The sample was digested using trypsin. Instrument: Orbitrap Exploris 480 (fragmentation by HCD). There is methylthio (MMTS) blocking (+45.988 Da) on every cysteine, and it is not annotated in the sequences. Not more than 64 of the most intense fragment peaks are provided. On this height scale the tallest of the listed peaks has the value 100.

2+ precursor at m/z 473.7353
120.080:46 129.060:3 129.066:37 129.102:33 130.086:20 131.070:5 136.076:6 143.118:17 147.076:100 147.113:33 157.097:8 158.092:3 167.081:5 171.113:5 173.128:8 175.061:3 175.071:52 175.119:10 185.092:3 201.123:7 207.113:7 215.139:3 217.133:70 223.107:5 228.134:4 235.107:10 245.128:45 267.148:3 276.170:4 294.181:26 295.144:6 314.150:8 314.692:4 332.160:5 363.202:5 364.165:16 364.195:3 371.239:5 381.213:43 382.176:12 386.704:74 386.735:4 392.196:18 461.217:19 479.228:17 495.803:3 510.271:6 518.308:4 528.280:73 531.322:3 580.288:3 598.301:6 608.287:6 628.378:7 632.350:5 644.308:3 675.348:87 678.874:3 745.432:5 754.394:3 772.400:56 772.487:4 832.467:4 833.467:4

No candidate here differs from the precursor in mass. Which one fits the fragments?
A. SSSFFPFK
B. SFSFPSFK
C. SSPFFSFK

Answer: C

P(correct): 0.99
Marked peaks: y1 +K = 147.11, y2 +F = 294.18, y3 +S = 381.21, y4 +F = 528.28, y5 +F = 675.35, y6 +P = 772.40, y6^2 = 386.70, b2 +SS = 175.07, y1-18 = 129.10, y1-17 = 130.09, y2-18 = 276.17, y3-18 = 363.20, y4-18 = 510.27, y6-18 = 754.39, a2 = 147.08, internal SP-28 = 157.10, internal SP-18 = 167.08, internal SP = 185.09, internal FS-28 = 207.11, internal PF-28 = 217.13, internal FS = 235.11, internal PF = 245.13, internal FF-28 = 267.15, internal FF = 295.14, internal SPF-18 = 314.15, internal SPF = 332.16, internal FFS-18 = 364.17, internal FFS = 382.18, internal PFF = 392.20, internal SPFF = 479.23, F immonium = 120.08
Likely interfering peptide: LSLNFPVR (2+, m/z 473.28): y1 = 175.12, b2 = 201.12, y3 = 371.24, y4 = 518.31, y5 = 632.35, y6 = 745.43, y7 = 832.47